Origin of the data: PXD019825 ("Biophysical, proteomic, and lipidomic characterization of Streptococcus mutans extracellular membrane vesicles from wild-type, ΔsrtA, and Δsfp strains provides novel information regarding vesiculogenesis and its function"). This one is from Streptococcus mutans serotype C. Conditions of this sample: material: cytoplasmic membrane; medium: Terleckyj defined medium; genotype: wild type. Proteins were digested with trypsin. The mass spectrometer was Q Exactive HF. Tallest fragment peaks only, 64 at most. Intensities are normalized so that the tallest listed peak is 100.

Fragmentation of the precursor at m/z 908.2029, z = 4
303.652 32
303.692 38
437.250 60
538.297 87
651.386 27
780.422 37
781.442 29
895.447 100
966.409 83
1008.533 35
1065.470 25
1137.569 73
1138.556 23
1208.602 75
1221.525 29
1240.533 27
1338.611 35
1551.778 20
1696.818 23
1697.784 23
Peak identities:
437.25  y3
538.30  y4
651.39  y5
780.42  y6
895.45  y7
1008.53  y8
1137.57  y9
1208.60  y10
1696.82  y14
966.41  b8
1065.47  b9
1338.61  b12
1221.53  b11-H2O
Possible peptides: {"IRSDYDSEVSSVVIGNLVMDELAELDEITYVR": "probable"}
Error: +0.2 ppm
Explained intensity: 78%
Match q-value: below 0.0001
Protein match: Transcriptional repressor NrdR (nrdR, Q8DS88)
Location: 95-126
Protein's organism: Streptococcus mutans
Precursor neutral mass: 3628.782 Da
Order taken from the database: I1-E8, S10-V12, V13-V18, M19-L22, Y30-R32